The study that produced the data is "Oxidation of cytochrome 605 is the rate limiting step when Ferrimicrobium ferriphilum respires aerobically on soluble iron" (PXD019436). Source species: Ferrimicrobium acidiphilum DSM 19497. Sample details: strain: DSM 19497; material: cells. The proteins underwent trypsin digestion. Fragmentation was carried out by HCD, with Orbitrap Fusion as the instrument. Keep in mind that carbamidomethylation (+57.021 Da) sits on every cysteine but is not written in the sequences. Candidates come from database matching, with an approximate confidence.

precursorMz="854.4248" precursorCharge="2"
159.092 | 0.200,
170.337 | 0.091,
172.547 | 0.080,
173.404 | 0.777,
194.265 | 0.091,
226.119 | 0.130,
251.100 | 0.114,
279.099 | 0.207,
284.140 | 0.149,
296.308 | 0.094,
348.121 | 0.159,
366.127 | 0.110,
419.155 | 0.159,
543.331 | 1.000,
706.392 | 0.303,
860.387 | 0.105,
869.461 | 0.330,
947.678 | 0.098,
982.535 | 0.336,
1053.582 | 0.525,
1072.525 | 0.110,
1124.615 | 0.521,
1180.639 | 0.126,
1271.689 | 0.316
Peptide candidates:
- YDSAFAALYYPWIK | 0.99
Modifications: none
Elemental formula: C86H114N16O21
Mass error: +0.4 ppm
Share of listed intensity explained: 72%
Cleavages seen: 9 of 13
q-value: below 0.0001
Source protein: Phage tail sheath protein (FEAC_28460, A0A0D8FR14)
Species: Ferrimicrobium acidiphilum
Explained peaks:
* 543.331 = y4
* 1053.582 = y8
* 1124.615 = y9
* 982.535 = y7
* 869.461 = y6
* 1271.689 = y10
* 706.392 = y5
* 279.099 = b2
* 159.092 = imm. W
* 419.155 = b4-H2O
* 348.121 = b3-H2O
* 284.140 = int. PW
* 251.100 = a2
* 366.127 = b3